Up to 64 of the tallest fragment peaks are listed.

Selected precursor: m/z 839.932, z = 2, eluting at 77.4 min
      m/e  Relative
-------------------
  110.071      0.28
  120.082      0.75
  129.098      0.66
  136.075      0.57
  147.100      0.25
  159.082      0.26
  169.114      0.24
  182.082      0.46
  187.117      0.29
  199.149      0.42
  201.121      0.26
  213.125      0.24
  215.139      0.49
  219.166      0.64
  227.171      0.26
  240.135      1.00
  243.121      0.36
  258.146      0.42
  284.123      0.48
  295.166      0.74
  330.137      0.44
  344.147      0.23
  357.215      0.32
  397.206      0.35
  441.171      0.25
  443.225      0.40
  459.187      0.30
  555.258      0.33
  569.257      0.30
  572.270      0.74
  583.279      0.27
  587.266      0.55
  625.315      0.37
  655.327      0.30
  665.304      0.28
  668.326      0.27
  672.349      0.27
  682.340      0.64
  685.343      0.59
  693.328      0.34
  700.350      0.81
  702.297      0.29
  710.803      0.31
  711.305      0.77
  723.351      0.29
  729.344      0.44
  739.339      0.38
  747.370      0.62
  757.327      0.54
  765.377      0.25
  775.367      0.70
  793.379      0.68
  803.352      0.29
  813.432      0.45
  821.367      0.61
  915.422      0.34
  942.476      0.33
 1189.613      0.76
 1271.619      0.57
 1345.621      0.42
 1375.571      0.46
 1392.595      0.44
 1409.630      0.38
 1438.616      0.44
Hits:
* ASVVDDIIESNQILY: 99%
Molecular formula: C74H119N17O27
Calculated mass: 1677.8461 Da
Matched intensity: 31%
Backbone bonds with an ion: 9 of 14
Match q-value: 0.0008
Cleavage: one end was not made by the enzyme
Annotated peaks: 136.075 [imm. Y], 182.082 [y1], 240.135 [b3-18], 258.146 [b3], 295.166 [y2], 344.147 [internal DDI], 357.215 [b4], 443.225 [internal SNQI], 459.187 [internal ESNQ], 569.257 [b6-18], 587.266 [b6], 682.340 [b7-18], 700.350 [b7], 813.432 [b8], 942.476 [b9], 1189.613 [y10-18], 1271.619 [b12]

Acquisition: Proteins were cut into peptides with trypsin.